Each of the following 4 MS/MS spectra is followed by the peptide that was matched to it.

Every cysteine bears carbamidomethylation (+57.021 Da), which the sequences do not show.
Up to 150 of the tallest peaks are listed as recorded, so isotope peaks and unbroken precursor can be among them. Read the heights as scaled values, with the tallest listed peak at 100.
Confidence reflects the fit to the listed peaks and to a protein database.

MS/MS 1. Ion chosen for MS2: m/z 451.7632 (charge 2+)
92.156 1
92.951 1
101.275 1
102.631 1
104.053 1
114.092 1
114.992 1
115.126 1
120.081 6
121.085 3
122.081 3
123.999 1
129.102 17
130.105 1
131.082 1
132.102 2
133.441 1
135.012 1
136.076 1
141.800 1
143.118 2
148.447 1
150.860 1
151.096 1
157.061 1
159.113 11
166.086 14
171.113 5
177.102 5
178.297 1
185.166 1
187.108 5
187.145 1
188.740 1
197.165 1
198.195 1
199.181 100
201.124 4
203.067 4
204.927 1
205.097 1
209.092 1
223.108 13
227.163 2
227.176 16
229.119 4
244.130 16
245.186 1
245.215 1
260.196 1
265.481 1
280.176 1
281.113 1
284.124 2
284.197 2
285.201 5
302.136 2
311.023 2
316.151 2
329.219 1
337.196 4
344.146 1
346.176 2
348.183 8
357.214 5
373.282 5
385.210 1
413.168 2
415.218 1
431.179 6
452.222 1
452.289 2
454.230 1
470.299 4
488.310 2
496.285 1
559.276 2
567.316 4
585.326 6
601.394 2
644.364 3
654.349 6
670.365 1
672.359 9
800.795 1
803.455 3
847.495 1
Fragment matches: 132.10 = y(1) +L, 245.19 = y(2) +L, 373.28 = y(3) +K, 488.31 = y(4) +D, 601.39 = y(5) +L, 803.46 = y(7) +SD, 187.11 = b(2) +VS, 302.14 = b(3) +D, 415.22 = b(4) +L, 114.09 = y(1)-H2O, 227.18 = y(2)-H2O, 470.30 = y(4)-H2O, 284.12 = b(3)-H2O, 159.11 = a(2)
Plausible peptides:
1) VSDLDKLL (confidence 0.90)
Formula: C40H71N9O14 | Calculated mass: 901.5120 Da | Precursor mass error: -0.2 ppm | Matched intensity: 16% | Cleavages seen: 7 of 7 | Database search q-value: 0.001 | Measured neutral mass: 901.512 Da | Order not shown by the fragments: none

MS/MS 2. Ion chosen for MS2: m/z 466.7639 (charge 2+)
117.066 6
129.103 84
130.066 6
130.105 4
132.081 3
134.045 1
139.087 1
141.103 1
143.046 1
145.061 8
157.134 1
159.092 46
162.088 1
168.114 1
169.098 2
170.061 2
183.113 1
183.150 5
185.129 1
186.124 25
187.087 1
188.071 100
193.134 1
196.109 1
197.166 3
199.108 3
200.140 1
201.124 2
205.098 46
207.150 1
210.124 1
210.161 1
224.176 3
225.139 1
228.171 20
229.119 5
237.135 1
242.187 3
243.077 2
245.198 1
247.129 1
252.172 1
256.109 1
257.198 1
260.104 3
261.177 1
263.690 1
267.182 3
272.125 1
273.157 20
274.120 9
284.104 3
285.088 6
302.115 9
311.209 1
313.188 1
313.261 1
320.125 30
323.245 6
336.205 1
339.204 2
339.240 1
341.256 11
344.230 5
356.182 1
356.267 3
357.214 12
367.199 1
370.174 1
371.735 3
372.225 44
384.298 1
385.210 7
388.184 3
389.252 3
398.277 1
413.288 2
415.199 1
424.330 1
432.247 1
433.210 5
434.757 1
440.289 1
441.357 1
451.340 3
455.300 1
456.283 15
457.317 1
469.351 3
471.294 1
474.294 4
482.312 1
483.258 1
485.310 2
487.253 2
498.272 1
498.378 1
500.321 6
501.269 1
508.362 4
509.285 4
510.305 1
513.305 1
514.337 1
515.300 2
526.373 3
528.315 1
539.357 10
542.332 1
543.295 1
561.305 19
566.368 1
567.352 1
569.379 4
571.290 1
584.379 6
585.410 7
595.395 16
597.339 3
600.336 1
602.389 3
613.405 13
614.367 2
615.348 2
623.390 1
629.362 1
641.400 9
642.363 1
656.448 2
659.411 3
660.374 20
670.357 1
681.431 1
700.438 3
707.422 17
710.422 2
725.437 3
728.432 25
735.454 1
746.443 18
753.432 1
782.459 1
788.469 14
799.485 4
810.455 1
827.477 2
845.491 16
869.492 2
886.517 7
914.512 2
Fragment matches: 205.10 = y(1) +W, 320.13 = y(2) +D, 433.21 = y(3) +L, 561.31 = y(4) +K, 660.37 = y(5) +V, 788.47 = y(6) +K, 845.49 = y(7) +G, 145.06 = b(2) +SG, 273.16 = b(3) +K, 372.23 = b(4) +V, 500.32 = b(5) +K, 613.41 = b(6) +L, 728.43 = b(7) +D, 187.09 = y(1)-H2O, 302.12 = y(2)-H2O, 415.20 = y(3)-H2O, 543.30 = y(4)-H2O, 642.36 = y(5)-H2O, 827.48 = y(7)-H2O, 482.31 = b(5)-H2O, 595.40 = b(6)-H2O, 710.42 = b(7)-H2O, 117.07 = a(2), 344.23 = a(4), 585.41 = a(6), 700.44 = a(7), 186.12 = internal-GK, 201.12 = internal-LD-CO, 228.17 = internal-KV, 229.12 = internal-LD, 242.19 = internal-KL, 341.26 = internal-VKL, 356.27 = internal-KVK, 357.21 = internal-KLD, 413.29 = internal-GKVK, 456.28 = internal-VKLD, 469.35 = internal-KVKL, 159.09 = imm W
Plausible peptides:
1) SGKVKLDW (confidence 0.99)
Formula: C43H69N11O12 | Calculated mass: 931.5127 Da | Precursor mass error: +0.6 ppm | Matched intensity: 52% | Cleavages seen: 7 of 7 | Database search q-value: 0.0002 | Measured neutral mass: 931.513 Da | Order not shown by the fragments: none

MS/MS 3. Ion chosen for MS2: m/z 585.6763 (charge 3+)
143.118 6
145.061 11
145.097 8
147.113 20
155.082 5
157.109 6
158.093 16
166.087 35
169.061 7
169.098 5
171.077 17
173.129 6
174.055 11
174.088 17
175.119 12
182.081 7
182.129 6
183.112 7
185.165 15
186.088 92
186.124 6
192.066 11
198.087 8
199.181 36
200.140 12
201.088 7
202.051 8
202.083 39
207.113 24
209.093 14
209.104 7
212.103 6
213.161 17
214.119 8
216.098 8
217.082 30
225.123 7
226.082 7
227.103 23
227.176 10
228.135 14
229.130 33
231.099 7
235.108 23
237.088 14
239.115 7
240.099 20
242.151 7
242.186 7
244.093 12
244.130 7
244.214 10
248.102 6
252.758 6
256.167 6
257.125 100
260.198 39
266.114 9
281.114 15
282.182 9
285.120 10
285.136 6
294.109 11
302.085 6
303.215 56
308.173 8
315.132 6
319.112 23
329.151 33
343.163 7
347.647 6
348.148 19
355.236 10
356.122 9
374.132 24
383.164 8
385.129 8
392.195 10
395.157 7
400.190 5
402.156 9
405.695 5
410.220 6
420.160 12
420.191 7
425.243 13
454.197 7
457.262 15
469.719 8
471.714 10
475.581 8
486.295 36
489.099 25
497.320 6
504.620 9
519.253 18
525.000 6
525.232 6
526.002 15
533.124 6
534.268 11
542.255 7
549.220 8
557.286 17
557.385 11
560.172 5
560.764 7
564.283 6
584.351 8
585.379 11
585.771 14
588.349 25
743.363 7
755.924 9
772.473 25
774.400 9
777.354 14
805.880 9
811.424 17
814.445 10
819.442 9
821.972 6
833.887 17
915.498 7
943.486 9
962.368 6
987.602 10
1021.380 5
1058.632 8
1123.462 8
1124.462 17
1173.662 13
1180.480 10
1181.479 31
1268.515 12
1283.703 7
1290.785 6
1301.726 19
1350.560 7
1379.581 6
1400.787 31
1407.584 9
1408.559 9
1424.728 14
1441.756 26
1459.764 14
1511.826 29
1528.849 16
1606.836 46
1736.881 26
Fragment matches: 175.12 = y(1) +R, 303.22 = y(2) +K, 588.35 = y(5) +AVD, 772.47 = y(7) +AI, 987.60 = y(9) +SK, 1058.63 = y(10) +A, 1173.66 = y(11) +D, 1301.73 = y(12) +Q, 1400.79 = y(13) +V, 1528.85 = y(14) +Q, 227.18 = b(2) +LL, 355.24 = b(3) +Q, 157.11 = y(1)-H2O, 158.09 = y(1)-NH3, 1283.70 = y(12)-H2O, 1511.83 = y(14)-NH3, 755.92 = y(14)-H2O^2, 199.18 = a(2)
Plausible peptides:
1) LLQVQDASKAIAVDKR (confidence 0.99)
Formula: C76H135N23O24 | Calculated mass: 1754.0050 Da | Precursor mass error: +1.2 ppm | Matched intensity: 16% | Cleavages seen: 10 of 15 | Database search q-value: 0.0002 | Measured neutral mass: 1754.007 Da | Order not shown by the fragments: S8-K9, A10-I11, A12-D14

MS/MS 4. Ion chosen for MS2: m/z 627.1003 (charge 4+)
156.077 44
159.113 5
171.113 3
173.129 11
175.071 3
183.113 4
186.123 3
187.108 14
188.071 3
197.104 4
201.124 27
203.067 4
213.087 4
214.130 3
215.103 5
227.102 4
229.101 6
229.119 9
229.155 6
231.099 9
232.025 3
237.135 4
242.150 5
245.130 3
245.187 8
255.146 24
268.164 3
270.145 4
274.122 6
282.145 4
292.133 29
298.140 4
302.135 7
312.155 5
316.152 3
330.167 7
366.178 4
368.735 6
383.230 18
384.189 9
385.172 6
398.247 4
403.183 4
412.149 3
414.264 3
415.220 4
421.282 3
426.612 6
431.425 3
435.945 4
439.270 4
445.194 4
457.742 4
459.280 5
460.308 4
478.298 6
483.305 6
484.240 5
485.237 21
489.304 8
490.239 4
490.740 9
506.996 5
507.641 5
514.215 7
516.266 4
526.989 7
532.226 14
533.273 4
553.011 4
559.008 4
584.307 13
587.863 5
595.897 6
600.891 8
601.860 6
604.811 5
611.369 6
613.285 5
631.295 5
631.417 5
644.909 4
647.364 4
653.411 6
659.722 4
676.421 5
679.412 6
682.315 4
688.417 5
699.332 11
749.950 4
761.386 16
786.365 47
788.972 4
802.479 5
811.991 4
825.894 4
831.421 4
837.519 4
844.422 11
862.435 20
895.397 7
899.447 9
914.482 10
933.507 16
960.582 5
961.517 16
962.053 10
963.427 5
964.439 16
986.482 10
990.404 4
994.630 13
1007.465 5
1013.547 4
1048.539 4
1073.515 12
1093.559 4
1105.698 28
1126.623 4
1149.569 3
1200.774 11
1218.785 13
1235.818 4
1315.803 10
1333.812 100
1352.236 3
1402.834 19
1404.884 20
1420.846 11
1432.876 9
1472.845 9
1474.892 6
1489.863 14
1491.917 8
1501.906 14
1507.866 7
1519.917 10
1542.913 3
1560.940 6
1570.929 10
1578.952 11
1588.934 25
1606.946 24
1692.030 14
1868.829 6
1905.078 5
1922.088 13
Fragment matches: 156.08 = y(1) +H, 255.15 = y(2) +V, 384.19 = y(3) +E, 485.24 = y(4) +T, 584.31 = y(5) +V, 699.33 = y(6) +D, 786.37 = y(7) +S, 899.45 = y(8) +I, 986.48 = y(9) +S, 1073.52 = y(10) +S, 214.13 = b(2) +GR, 483.31 = b(5) +GVI, 368.74 = b(7)^2 +PR, 489.30 = b(10)^2 +VAA, 1105.70 = b(11) +K, 1218.79 = b(12) +L, 1333.81 = b(13) +D, 1432.88 = b(14) +V, 478.30 = b(14)^3, 1519.92 = b(15) +S, 1606.95 = b(16) +S, 1922.09 = b(19) +ISD, 237.14 = y(2)-H2O, 366.18 = y(3)-H2O, 197.10 = b(2)-NH3, 960.58 = b(10)-NH3, 1200.77 = b(12)-H2O, 600.89 = b(12)-H2O^2, 1315.80 = b(13)-H2O, 1501.91 = b(15)-H2O, 1588.93 = b(16)-H2O, 1905.08 = b(19)-NH3, 1404.88 = a(14), 1491.92 = a(15), 1578.95 = a(16), 159.11 = internal-VS-CO, 171.11 = internal-VA, 173.13 = internal-SI-CO, 175.07 = internal-SS, 183.11 = internal-SI-H2O, 187.11 = internal-VS, 201.12 = internal-SI, 203.07 = internal-SD, 213.09 = internal-TE-H2O, 215.10 = internal-DV, 229.12 = internal-LD, 231.10 = internal-TE, 242.15 = internal-VAA, 298.14 = internal-ISD-H2O, 302.14 = internal-DVS, 312.16 = internal-VTE-H2O, 316.15 = internal-ISD, 330.17 = internal-VTE, 403.18 = internal-SISD, 415.22 = internal-LDVS, 445.19 = internal-DVTE
Plausible peptides:
1) GRGVIPRVAAKLDVSSISDVTEVH (confidence 0.99)
Formula: C108H185N33O35 | Calculated mass: 2504.3711 Da | Precursor mass error: +0.4 ppm | Matched intensity: 53% | Cleavages seen: 17 of 23 | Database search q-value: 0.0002 | Measured neutral mass: 2504.372 Da | Order not shown by the fragments: G1-R2, G3-I5, P6-R7, V8-A10

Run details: Sample organism: Caenorhabditis elegans. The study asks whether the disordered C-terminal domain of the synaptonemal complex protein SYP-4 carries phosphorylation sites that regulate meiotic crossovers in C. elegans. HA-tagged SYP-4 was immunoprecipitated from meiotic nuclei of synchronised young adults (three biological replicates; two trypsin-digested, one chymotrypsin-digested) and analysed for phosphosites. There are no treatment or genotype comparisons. Protein digestion was performed with chymotrypsin.